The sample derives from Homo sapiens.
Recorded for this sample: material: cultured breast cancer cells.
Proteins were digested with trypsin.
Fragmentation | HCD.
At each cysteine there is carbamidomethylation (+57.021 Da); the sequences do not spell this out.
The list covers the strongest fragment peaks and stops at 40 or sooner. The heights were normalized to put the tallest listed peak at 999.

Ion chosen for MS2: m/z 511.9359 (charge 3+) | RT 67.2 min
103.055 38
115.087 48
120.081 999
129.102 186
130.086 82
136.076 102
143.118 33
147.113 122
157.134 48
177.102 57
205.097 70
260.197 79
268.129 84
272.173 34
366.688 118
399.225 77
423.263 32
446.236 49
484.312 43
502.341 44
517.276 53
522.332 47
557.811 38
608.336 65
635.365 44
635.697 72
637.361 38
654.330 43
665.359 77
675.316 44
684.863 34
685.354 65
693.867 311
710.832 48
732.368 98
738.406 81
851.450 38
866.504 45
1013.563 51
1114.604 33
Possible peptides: {"FGNTTFKTDVYLK": "high, 99%"}
Modified residues: none
Calculated mass: 1532.7875 Da
Mass error: -1.1 ppm
Bonds covered: 12 of 12
Taxon: Homo sapiens
Order not fixed by the main ion series: none
Peak assignments: 120.081 imm. F; 693.867 y12++; 129.102 y1-H2O+; 147.113 y1+; 136.076 imm. Y; 130.086 y1-NH3+; 738.406 y6+; 260.197 y2+; 665.359 y11++; 205.097 b2+; 608.336 y10++; 685.354 b12-H2O++; 177.102 a2+; 1013.563 y8+; 522.332 y4+; 866.504 y7+; 637.361 y5+; 557.811 y9++; 684.863 y12-H2O++; 1114.604 y9+; 423.263 y3+